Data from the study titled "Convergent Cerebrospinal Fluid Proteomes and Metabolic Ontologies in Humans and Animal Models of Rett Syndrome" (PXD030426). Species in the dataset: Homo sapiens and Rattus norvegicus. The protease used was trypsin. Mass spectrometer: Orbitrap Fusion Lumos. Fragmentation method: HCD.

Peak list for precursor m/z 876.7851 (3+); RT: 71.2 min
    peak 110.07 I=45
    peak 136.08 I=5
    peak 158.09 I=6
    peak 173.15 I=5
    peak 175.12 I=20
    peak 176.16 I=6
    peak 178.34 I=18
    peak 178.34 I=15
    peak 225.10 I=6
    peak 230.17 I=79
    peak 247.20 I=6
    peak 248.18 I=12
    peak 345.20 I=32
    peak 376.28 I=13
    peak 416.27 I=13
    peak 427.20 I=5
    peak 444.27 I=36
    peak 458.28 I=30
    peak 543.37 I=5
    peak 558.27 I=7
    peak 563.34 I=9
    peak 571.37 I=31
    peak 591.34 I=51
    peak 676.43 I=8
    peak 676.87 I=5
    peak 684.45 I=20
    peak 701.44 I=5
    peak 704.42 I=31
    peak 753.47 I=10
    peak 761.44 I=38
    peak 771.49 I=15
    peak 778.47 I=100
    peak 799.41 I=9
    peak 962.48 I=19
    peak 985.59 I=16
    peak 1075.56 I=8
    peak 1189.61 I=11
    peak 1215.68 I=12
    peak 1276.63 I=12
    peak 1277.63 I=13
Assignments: 110.07 [immonium H], 136.08 [immonium Y], 158.09 [y1-NH3], 175.12 [y1], 230.17 [whole tag], 427.20 [y4-NH3], 458.28 [b1], 543.37 [a2], 558.27 [y5], 571.37 [b2], 676.87 [b9 2+], 684.45 [b3], 753.47 [b4-H2O], 771.49 [b4], 799.41 [y7], 962.48 [y8], 985.59 [b6], 1075.56 [y9], 1189.61 [y10], 1215.68 [b8], 1276.63 [y11], 1277.63 [y11 13C]
Peptide matches:
1. [TMT6plex]-K[Succinyl]LISVDTEHSNIYLQNGPDR (prob. 0.90)
Intensity explained: 49%; Cleavages seen: 13 of 19; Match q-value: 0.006; Source protein: Ceruloplasmin (CP, P00450); Taxon: Homo sapiens; Observed mass: 2627.333 Da; Residues whose order the peaks leave open: V5-D6, T7-E8, L14-Q15, N16-D19